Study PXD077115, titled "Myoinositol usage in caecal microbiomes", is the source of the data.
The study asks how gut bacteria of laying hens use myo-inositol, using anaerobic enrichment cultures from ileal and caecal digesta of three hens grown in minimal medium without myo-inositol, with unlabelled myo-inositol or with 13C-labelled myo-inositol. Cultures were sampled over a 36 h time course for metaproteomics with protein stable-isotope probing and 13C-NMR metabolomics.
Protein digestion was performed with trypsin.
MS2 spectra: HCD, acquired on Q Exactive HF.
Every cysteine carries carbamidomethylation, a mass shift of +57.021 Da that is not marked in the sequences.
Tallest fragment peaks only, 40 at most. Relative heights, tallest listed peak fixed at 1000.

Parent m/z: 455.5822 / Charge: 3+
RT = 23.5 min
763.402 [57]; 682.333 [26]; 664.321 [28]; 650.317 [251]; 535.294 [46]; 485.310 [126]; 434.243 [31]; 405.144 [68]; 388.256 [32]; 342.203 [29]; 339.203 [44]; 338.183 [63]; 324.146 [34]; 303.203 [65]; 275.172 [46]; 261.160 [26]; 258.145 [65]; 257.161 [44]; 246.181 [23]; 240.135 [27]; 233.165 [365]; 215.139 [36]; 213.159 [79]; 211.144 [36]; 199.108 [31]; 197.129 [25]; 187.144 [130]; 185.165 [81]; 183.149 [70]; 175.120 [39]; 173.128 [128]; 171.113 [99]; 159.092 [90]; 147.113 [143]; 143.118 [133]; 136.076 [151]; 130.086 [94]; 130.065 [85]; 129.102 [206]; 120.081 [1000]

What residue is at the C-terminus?
That is lysine (K).

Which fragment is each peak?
[(147.113, "y(1) +K"), (275.172, "y(2) +Q"), (388.256, "y(3) +L"), (485.310, "y(4) +P"), (338.183, "b(3) +TVH"), (682.333, "b(6) +WGT"), (129.102, "y(1)-H2O"), (130.086, "y(1)-NH3"), (257.161, "y(2)-H2O"), (258.145, "y(2)-NH3"), (664.321, "b(6)-H2O"), (173.128, "a(2)"), (339.203, "int PLQ"), (159.092, "imm W")]

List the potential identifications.
TVHWGTPTPLQK [very strong, 99%]

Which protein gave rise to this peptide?
Xaa-Pro aminopeptidase 2 (XPNPEP2, A0A8V0YRT8), residues 623 to 634.

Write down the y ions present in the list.
y1, y2, y3 and y4.

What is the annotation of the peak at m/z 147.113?
It is y(1) at m/z 147.113: the last residue (K), charge 1+.

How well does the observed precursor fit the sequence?
A theoretical m/z of 455.5822 puts the error at 0.0 ppm.